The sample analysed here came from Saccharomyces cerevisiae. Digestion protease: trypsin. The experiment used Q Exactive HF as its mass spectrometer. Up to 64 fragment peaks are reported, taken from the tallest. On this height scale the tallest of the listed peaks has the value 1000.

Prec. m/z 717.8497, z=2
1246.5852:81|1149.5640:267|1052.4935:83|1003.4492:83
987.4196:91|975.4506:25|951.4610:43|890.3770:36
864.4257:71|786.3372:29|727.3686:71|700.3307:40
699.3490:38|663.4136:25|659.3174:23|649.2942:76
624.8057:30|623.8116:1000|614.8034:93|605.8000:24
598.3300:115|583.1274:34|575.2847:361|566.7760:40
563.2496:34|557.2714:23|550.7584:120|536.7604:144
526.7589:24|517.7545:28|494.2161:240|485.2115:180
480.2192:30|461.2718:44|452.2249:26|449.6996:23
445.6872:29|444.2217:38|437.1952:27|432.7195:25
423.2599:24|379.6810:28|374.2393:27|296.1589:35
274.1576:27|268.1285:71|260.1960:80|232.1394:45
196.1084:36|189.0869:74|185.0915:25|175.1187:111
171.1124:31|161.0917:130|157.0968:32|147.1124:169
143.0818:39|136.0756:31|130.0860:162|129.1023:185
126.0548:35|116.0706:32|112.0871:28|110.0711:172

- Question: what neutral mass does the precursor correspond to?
  1433.685 Da, calculated as (m/z − 1.00728) × 2.

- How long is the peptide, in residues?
  It has 13 residues.

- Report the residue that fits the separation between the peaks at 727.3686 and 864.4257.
  For a gap of 137.0571, the match is histidine (H), with residue mass 137.0589.

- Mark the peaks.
  * 110.0711 = H immonium
* 129.1023 = y1-H2O
* 130.0860 = y1-NH3
* 147.1124 = y1
* 157.0968 = int SP-CO
* 161.0917 = a2
* 185.0915 = int SP
* 189.0869 = b2
* 260.1960 = y2
* 268.1285 = b3-H2O
* 296.1589 = int PPT
* 374.2393 = y3
* 432.7195 = y7(2+)
* 452.2249 = int HSNI
* 461.2718 = y4
* 517.7545 = y9-H2O(2+)
* 526.7589 = y9(2+)
* 566.7760 = y10-NH3(2+)
* 575.2847 = y10(2+)
* 598.3300 = y5
* 614.8034 = y11-H2O(2+)
* 623.8116 = y11(2+)
* 649.2942 = int PPTSHE
* 727.3686 = y6
* 864.4257 = y7
* 951.4610 = y8
* 1149.5640 = y10

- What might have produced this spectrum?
  - TSPPTSHEHSNIK (prob. 0.99)